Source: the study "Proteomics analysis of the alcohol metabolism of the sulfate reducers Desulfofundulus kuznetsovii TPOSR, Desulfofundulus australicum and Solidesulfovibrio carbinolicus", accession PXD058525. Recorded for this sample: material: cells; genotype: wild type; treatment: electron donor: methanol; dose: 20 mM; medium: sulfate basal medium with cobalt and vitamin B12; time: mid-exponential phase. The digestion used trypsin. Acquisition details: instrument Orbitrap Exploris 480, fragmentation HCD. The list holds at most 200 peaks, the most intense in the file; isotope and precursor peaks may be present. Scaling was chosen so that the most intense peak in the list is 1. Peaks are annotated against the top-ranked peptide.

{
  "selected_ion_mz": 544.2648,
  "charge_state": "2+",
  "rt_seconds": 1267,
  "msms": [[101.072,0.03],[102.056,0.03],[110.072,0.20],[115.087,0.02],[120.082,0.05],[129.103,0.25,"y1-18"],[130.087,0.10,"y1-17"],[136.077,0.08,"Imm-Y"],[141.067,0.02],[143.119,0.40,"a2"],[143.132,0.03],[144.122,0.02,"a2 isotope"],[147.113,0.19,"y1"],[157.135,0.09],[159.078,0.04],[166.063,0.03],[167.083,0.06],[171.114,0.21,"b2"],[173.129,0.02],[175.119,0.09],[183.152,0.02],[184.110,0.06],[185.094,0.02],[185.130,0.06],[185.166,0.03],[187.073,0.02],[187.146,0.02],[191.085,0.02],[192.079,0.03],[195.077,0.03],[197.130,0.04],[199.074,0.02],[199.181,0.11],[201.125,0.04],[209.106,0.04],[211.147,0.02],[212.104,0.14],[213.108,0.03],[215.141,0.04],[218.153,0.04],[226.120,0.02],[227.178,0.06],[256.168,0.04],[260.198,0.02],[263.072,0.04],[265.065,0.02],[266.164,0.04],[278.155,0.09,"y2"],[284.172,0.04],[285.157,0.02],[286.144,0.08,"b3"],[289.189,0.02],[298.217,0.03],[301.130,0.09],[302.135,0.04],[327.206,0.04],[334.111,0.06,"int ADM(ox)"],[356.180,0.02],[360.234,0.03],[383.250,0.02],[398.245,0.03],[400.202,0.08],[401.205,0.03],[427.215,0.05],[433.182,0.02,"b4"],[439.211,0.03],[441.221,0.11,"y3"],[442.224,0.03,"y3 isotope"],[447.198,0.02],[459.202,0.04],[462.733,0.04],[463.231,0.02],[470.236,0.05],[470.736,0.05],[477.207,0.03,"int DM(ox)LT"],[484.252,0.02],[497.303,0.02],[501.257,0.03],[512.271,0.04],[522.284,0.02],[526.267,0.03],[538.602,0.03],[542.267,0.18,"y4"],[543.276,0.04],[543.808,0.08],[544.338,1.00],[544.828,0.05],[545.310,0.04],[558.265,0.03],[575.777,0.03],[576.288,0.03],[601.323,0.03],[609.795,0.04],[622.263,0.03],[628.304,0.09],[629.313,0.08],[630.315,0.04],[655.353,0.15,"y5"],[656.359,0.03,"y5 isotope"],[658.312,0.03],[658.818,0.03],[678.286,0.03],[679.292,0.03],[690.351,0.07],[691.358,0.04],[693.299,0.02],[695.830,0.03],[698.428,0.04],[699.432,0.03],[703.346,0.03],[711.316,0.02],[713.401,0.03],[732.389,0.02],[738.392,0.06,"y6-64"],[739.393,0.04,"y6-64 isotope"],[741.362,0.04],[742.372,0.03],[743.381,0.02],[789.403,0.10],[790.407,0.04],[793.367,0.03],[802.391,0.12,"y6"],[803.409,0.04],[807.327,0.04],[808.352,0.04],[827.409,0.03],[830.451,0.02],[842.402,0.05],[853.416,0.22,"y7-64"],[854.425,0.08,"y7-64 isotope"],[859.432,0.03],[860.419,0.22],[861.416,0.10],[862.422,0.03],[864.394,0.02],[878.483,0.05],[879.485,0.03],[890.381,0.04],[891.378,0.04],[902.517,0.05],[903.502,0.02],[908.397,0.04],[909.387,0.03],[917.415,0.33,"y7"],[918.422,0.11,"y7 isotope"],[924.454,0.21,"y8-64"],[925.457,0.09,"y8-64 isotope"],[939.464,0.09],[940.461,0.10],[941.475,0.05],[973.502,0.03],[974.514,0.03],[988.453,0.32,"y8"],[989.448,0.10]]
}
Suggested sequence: VADM(ox)LTYMK - high
Elemental formula: C47H78N10O15S2 | Monoisotopic mass: 1086.5090 Da | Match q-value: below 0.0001 | Protein: MBL fold metallo-hydrolase (C3Y92_04040, A0A4P6HJ40) | Location: 322-330
Likely also present: YHVYDETIPNPTDENVHK, 4+, precursor 543.51. Ions: y2 284.17, b2 301.13, b3 400.20, y6 741.36, y7 842.40, y8 939.46